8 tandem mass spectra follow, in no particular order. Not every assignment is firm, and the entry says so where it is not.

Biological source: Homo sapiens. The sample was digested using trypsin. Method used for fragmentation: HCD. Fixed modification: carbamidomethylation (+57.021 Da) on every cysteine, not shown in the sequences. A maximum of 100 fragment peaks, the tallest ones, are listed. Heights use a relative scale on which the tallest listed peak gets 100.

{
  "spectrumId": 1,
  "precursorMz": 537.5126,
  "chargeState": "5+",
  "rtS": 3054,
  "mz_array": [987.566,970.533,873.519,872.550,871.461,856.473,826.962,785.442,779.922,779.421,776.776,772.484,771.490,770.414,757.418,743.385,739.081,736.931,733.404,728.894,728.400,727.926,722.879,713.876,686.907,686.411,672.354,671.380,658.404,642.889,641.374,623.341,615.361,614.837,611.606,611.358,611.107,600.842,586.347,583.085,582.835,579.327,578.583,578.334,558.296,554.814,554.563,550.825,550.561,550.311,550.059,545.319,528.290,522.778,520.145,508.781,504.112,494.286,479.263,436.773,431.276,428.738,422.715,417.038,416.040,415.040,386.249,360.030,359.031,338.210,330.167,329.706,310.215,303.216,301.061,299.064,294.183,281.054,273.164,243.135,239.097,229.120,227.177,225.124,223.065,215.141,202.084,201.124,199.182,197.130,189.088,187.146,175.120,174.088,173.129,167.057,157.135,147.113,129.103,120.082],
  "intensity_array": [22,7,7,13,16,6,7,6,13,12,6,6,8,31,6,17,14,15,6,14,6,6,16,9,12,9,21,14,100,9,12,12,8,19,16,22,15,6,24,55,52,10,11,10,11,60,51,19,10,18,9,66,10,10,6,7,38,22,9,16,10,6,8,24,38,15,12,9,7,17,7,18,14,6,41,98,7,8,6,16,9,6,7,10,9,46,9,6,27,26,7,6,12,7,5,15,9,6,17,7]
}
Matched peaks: 175.120 -> y1; 303.216 -> y2; 431.276 -> y3; 545.319 -> y4; 273.164 -> y4^2; 658.404 -> y5; 329.706 -> y5^2; 771.490 -> y6; 386.249 -> y6^2; 436.773 -> y7^2; 987.566 -> y8; 494.286 -> y8^2; 550.825 -> y9^2; 586.347 -> y10^2; 642.889 -> y11^2; 686.411 -> y12^2; 736.931 -> y13^2; 739.081 -> y20^3; 776.776 -> y21^3; 243.135 -> b2; 528.290 -> y4-NH3; 641.374 -> y5-NH3; 970.533 -> y8-NH3; 727.926 -> y13-H2O^2; 225.124 -> b2-H2O; 338.210 -> b3-H2O; 623.341 -> b6-H2O; 215.141 -> a2; 330.167 -> int. IDT; 686.907 -> y12^2 iso1
Peptide matches:
  ELIIGDRQTGKTSIAIDTIINQKR | 99%
Explained intensity: 33%; Bonds covered: 16 of 23; Protein: ATP synthase F(1) complex subunit alpha, mitochondrial (ATP5F1A, P25705); Residues whose order the peaks leave open: E1-L2, G5-K11

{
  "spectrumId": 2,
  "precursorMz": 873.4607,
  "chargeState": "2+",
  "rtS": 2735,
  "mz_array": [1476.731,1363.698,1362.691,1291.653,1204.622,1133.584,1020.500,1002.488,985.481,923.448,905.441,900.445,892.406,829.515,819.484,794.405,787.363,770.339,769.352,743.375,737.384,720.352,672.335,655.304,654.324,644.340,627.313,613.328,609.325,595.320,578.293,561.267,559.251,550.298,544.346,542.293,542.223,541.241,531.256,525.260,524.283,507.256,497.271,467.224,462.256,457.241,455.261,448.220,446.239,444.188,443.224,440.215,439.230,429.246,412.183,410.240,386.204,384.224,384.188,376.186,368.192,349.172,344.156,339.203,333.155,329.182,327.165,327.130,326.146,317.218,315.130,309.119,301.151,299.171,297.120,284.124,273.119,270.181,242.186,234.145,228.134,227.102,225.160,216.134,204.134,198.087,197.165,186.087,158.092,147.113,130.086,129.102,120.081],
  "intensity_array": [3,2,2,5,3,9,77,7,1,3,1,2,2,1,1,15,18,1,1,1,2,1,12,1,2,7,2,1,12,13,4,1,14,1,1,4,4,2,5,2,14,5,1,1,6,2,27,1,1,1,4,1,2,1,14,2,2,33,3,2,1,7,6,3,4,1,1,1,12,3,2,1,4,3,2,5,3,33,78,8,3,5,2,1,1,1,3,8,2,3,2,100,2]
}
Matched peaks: 147.113 -> y1; 234.145 -> y2; 349.172 -> y3; 462.256 -> y4; 609.325 -> y5; 737.384 -> y6; 794.405 -> y7; 923.448 -> y8; 1020.500 -> y9; 1133.584 -> y10; 1204.622 -> y11; 1291.653 -> y12; 1362.691 -> y13; 1476.731 -> y14; 270.181 -> b2; 384.224 -> b3; 455.261 -> b4; 542.293 -> b5; 613.328 -> b6; 130.086 -> y1-NH3; 216.134 -> y2-H2O; 720.352 -> y6-NH3; 905.441 -> y8-H2O; 1002.488 -> y9-H2O; 524.283 -> b5-H2O; 595.320 -> b6-H2O; 129.102 -> a1; 242.186 -> a2; 158.092 -> int. NA-CO; 186.087 -> int. NA; 227.102 -> int. PE; 228.134 -> int. LN; 273.119 -> int. NAS; 284.124 -> int. PEG; 297.120 -> int. EGQ-H2O; 299.171 -> int. LNA; 315.130 -> int. EGQ; 333.155 -> int. GQF; 344.156 -> int. NASA; 376.186 -> int. FID; 386.204 -> int. LNAS; 412.183 -> int. PEGQ; 446.239 -> int. GQFI; 559.251 -> int. PEGQF; 672.335 -> int. PEGQFI; 120.081 -> imm(F); 1363.698 -> y13 iso1
Peptide matches:
  [Carbamyl]-ILNASAIPEGQFIDSK | 99%
Explained intensity: 82%; Bonds covered: 14 of 15; Protein: Myosin-13 (MYH13, Q9UKX3); Residues whose order the peaks leave open: I1-L2

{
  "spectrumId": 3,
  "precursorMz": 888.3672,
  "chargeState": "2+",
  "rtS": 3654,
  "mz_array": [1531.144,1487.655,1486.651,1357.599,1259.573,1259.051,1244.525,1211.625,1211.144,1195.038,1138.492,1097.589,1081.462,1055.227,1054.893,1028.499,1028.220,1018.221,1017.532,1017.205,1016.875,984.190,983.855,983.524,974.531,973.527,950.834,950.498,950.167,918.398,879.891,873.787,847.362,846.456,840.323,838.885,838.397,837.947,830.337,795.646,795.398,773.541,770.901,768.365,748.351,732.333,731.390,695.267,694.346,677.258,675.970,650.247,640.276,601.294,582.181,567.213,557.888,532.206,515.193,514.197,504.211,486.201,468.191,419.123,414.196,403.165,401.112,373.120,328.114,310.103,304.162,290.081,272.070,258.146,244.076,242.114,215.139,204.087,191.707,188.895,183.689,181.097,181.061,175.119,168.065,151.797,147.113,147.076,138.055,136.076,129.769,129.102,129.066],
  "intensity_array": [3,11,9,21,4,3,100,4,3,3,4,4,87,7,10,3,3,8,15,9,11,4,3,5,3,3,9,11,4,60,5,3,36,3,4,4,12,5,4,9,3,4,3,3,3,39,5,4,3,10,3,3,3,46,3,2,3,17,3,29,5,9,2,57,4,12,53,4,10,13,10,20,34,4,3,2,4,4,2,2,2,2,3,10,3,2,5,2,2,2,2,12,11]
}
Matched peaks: 175.119 -> y1; 304.162 -> y2; 601.294 -> y5; 732.333 -> y6; 847.362 -> y7; 918.398 -> y8; 1081.462 -> y9; 1244.525 -> y10; 1357.599 -> y11; 1486.651 -> y12; 290.081 -> b2; 419.123 -> b3; 532.206 -> b4; 695.267 -> b5; 830.337 -> y7-NH3; 272.070 -> b2-H2O; 401.112 -> b3-H2O; 514.197 -> b4-H2O; 677.258 -> b5-H2O; 840.323 -> b6-H2O; 504.211 -> a4; 403.165 -> int. CEI; 136.076 -> imm(Y); 1487.655 -> y12 iso1
Peptide matches:
  ECEIYYADMPAEER | 99%
Explained intensity: 67%; Bonds covered: 10 of 13; Protein: DNA endonuclease RBBP8 (RBBP8, Q99708); Residues whose order the peaks leave open: E1-C2, P10-E12

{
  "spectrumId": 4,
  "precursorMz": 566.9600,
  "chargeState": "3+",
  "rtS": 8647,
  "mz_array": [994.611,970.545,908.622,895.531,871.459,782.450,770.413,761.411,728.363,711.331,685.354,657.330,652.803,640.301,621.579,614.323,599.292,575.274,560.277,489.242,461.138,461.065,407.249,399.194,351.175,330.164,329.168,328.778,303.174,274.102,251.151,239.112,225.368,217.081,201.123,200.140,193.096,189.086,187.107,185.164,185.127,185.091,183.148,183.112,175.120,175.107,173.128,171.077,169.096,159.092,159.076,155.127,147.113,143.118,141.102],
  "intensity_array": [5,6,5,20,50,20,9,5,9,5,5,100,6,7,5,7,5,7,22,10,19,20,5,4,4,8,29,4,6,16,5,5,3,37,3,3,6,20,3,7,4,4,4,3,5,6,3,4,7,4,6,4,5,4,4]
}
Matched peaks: 175.120 -> y1; 303.174 -> y2; 489.242 -> y4; 560.277 -> y5; 657.330 -> y6; 329.168 -> y6^2; 770.413 -> y7; 871.459 -> y8; 685.354 -> y13^2; 217.081 -> b2; 330.164 -> b3; 640.301 -> y6-NH3; 711.331 -> b7-H2O; 189.086 -> a2; 141.102 -> int. PA-CO; 169.096 -> int. PA; 173.128 -> int. VT-CO; 183.112 -> int. VT-H2O; 201.123 -> int. VT
Peptide matches:
  SELVANN[Deamidated]VTLPAGEQR | 55%
  SELVAN[Deamidated]NVTLPAGEQR | 45%
The fragments leave the site open.
Protein: Lamina-associated polypeptide 2, isoform alpha (TMPO, P42166)

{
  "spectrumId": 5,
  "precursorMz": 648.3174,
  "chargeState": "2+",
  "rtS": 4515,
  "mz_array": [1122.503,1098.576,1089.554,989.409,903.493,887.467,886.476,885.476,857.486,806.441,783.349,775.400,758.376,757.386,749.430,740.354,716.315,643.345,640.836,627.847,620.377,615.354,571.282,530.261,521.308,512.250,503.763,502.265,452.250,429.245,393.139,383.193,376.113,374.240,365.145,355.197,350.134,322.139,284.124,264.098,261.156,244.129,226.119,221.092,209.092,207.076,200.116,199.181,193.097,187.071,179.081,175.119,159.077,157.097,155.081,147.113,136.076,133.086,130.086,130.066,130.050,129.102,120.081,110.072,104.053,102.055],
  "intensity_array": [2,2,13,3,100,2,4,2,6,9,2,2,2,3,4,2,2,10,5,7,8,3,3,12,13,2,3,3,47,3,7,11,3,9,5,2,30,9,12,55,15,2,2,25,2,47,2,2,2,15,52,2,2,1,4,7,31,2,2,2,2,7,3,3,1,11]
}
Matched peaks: 147.113 -> y1; 261.156 -> y2; 374.240 -> y3; 521.308 -> y4; 620.377 -> y5; 806.441 -> y7; 903.493 -> y8; 452.250 -> y8^2; 1089.554 -> y10; 207.076 -> b1; 264.098 -> b2; 393.139 -> b3; 129.102 -> y1-H2O; 130.086 -> y1-NH3; 244.129 -> y2-NH3; 885.476 -> y8-H2O; 179.081 -> a1; 365.145 -> a3; 155.081 -> int. PG; 159.077 -> int. GE-CO; 187.071 -> int. GE; 284.124 -> int. GEP; 383.193 -> int. PGEV; 530.261 -> int. PGEVF; 643.345 -> int. PGEVFI; 102.055 -> imm(E); 120.081 -> imm(F); 136.076 -> imm(Y)
Peptide matches:
  [Carbamyl]-YGEPGEVFINK | 99%
Explained intensity: 77%; Bonds covered: 9 of 10; Protein: Splicing factor, proline- and glutamine-rich (SFPQ, P23246); Residues whose order the peaks leave open: G5-E6

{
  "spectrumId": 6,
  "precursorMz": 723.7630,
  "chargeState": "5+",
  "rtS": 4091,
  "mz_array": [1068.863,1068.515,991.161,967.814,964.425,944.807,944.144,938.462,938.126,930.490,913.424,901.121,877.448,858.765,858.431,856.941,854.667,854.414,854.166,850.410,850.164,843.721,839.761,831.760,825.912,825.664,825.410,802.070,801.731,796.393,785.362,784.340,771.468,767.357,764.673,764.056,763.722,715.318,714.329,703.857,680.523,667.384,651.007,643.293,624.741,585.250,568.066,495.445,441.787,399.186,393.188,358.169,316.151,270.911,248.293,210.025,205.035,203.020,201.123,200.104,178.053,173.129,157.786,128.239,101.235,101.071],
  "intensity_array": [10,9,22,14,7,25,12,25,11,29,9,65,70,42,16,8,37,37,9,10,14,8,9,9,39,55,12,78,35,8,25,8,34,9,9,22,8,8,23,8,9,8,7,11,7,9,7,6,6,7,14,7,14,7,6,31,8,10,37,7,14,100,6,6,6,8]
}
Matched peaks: 771.468 -> y7; 667.384 -> y12^2; 801.731 -> y22^3; 858.431 -> y24^3; 877.448 -> y25^3; 901.121 -> y26^3; 991.161 -> y29^3; 201.123 -> b2; 316.151 -> b3; 643.293 -> b6; 714.329 -> b7; 785.362 -> b8; 913.424 -> b9; 767.357 -> b8-H2O; 173.129 -> a2; 358.169 -> int. DGKG; 399.186 -> int. PTEA; 101.071 -> imm(Q); 802.070 -> y22^3 iso1; 858.765 -> y24^3 iso1
Peptide matches:
  TVDPTEAAQAGGLDEDGKGPEQNPAEHKPSVIVTR with an M+1 precursor | 55%
  TVDPTEAAQAGGLDEDGKGPEQN[Deamidated]PAEHKPSVIVTR | 20%
  TVDPTEAAQAGGLDEDGKGPEQ[Deamidated]NPAEHKPSVIVTR | 15%
Protein: Mitotic deacetylase-associated SANT domain protein (MIDEAS, Q6PJG2)

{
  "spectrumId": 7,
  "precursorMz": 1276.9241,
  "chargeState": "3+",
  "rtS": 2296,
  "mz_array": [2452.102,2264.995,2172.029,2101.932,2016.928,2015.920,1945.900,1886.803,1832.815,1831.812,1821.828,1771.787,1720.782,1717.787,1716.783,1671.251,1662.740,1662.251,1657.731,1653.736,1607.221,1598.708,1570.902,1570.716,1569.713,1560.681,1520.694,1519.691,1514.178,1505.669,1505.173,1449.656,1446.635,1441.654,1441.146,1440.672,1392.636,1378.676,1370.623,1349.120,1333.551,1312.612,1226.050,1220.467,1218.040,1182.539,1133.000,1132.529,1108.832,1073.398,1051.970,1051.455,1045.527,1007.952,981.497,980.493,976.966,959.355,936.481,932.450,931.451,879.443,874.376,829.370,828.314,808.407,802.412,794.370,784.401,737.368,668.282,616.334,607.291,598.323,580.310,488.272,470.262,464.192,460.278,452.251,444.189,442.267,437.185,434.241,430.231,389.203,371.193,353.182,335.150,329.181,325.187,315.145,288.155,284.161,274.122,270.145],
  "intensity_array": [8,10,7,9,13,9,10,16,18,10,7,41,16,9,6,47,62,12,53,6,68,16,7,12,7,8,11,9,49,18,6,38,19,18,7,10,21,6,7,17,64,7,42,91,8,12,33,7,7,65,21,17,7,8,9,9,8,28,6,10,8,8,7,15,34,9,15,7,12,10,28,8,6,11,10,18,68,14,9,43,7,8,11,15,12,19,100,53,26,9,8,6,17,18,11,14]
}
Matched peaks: 335.150 -> y2; 464.192 -> y3; 668.282 -> y5; 828.314 -> y6; 959.355 -> y7; 1073.398 -> y8; 1220.467 -> y9; 1333.551 -> y10; 1446.635 -> y11; 1560.681 -> y12; 1657.731 -> y13; 829.370 -> y13^2; 1771.787 -> y14; 1886.803 -> y15; 1007.952 -> y16^2; 2101.932 -> y17; 2264.995 -> y18; 1133.000 -> y18^2; 1182.539 -> y19^2; 1226.050 -> y20^2; 1349.120 -> y22^2; 1392.636 -> y23^2; 1449.656 -> y24^2; 1514.178 -> y25^2; 1607.221 -> y26^2; 1671.251 -> y27^2; 1720.782 -> y28^2; 1821.828 -> y30^2; 288.155 -> b3; 389.203 -> b4; 488.272 -> b5; 616.334 -> b6; 802.412 -> b7; 931.451 -> b8; 1132.529 -> b10; 1378.676 -> b12; 2172.029 -> b19; 1441.146 -> y24-NH3^2; 1505.173 -> y25-H2O^2; 1505.669 -> y25-NH3^2; 1598.708 -> y26-NH3^2; 1662.251 -> y27-H2O^2; 1662.740 -> y27-NH3^2; 270.145 -> b3-H2O; 371.193 -> b4-H2O; 470.262 -> b5-H2O; 598.323 -> b6-H2O; 784.401 -> b7-H2O; 460.278 -> a5; 315.145 -> int. QW; 325.187 -> int. PNL; 329.181 -> int. TVQ; 430.231 -> int. TTVQ; 444.189 -> int. QWE; 932.450 -> b8 iso1; 1441.654 -> y24-NH3^2 iso1
Peptide matches:
  SVTTVQWENSFVSVYSKDNPNLLFNMCGFECR | 99%
Explained intensity: 75%; Bonds covered: 27 of 31; Protein: Pre-mRNA-processing-splicing factor 8 (PRPF8, Q6P2Q9); Residues whose order the peaks leave open: S1-V2, F11-V12, G28-F29, C31-R32

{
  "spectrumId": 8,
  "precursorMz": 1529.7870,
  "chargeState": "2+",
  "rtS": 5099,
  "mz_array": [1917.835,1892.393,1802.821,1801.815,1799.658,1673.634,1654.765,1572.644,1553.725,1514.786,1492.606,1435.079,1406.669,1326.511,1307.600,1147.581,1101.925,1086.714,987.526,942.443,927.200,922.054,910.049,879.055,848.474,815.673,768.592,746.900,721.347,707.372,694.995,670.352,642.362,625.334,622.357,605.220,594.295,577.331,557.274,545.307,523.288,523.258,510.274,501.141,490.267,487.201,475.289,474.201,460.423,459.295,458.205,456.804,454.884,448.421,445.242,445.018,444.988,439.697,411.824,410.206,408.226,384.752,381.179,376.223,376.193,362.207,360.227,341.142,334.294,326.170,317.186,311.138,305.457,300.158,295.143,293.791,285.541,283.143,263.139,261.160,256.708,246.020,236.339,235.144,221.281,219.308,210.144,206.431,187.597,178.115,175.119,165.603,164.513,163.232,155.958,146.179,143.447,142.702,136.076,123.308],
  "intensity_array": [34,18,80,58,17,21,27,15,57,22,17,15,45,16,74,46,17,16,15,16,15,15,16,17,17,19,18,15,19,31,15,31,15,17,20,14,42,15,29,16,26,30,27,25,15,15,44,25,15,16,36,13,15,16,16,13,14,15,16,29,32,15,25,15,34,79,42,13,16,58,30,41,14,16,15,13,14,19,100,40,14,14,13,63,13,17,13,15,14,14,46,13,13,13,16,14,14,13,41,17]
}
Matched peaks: 175.119 -> y1; 376.193 -> y3; 523.258 -> y4; 594.295 -> y5; 707.372 -> y6; 263.139 -> b2; 362.207 -> b3; 475.289 -> b4; 622.357 -> b5; 235.144 -> a2; 326.170 -> int. PLD; 360.227 -> int. VLF; 408.226 -> int. LFF; 458.205 -> int. FFY; 459.295 -> int. VVLF; 721.347 -> int. PLDFTF; 136.076 -> imm(Y)
Peptide matches:
  YVVLFFYPLDFTFVCPTEIIAFSNR | 90%
Explained intensity: 30%; Bonds covered: 9 of 24; Protein: Peroxiredoxin-2 (PRDX2, P32119); Residues whose order the peaks leave open: Y1-V2, F6-I19, S23-N24